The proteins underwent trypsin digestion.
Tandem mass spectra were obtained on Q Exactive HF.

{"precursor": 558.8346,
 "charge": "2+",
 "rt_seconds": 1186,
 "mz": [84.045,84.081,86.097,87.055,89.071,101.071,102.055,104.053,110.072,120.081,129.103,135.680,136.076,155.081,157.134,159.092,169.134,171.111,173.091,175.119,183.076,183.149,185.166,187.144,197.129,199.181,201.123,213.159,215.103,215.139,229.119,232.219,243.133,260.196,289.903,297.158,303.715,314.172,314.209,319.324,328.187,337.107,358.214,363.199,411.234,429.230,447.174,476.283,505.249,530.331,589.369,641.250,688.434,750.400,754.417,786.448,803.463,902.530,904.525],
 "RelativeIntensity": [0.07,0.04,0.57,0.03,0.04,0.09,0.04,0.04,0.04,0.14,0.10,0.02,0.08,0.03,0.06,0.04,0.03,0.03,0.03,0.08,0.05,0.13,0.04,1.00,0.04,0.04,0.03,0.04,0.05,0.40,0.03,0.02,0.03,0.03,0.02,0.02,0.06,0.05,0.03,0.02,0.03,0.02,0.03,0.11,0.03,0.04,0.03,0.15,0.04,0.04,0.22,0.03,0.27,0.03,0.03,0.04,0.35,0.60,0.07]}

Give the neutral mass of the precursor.
From (m/z − 1.00728) × 2 we get 1115.655 Da.

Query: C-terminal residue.
Arginine (R).

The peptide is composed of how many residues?
Its length is 10 residues.

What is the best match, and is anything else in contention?
TIVDVLLSTR
Conf.: firm

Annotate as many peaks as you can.
ion	m/z
a2	187.14
y8	902.53
imm(L/I)	86.10
b2	215.14
y7	803.46
y6	688.43
y5	589.37
y4	476.28
y3	363.20
y1	175.12
internal VDV	314.17
internal VD	215.10
b4	429.23
internal IV-CO	185.17
b2-H2O	197.13
internal IV	213.16
internal IVD	328.19
internal LS	201.12
b3	314.21

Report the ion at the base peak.
The signal at m/z 187.144 corresponds to a2, namely the first 2 residues (TI), charge 1+, minus CO.